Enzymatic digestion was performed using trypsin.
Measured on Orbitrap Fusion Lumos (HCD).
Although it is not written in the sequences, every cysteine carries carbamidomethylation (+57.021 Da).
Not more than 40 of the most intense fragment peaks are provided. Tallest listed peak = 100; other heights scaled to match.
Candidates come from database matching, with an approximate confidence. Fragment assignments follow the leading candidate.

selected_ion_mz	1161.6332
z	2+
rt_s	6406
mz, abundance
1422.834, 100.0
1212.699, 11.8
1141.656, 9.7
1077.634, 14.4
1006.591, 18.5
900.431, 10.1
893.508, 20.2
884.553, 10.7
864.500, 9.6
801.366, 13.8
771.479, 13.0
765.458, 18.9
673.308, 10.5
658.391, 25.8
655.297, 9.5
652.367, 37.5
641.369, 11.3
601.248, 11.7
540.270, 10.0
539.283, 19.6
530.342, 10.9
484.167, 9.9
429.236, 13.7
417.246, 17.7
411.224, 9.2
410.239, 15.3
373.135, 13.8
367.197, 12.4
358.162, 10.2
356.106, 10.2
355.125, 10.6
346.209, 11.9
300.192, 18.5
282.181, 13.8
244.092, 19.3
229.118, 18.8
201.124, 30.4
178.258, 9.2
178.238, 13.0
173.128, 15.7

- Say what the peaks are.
  173.128 is a2, 201.124 is b2, 229.118 is internal VE, 244.092 is internal DQ, 282.181 is b3-H2O, 300.192 is b3, 346.209 is y3, 355.125 is internal EDQ-H2O, 358.162 is internal VEE, 373.135 is internal EDQ, 410.239 is internal PLAQ, 411.224 is b4-H2O, 417.246 is y4, 429.236 is b4, 539.283 is internal PLAQE, 540.270 is b5-H2O, 641.369 is y6-NH3, 652.367 is internal PLAQEL, 655.297 is b6-H2O, 658.391 is y6, 673.308 is b6, 771.479 is y7, 801.366 is b7, 884.553 is y8, 900.431 is b8, 1141.656 is y10, 1212.699 is y11, 1422.834 is y13

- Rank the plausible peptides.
  SLVEEDQVPLAQELIQLAAQK
Confidence: almost certain, 99%

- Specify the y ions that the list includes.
  y3, y4, y6, y7, y8, y10, y11 and y13.

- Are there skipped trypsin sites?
  None present.

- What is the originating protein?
  Phosphoglycerate kinase (pgk, Q2RLU1), residues 236 to 256 (shared; other genes: 1).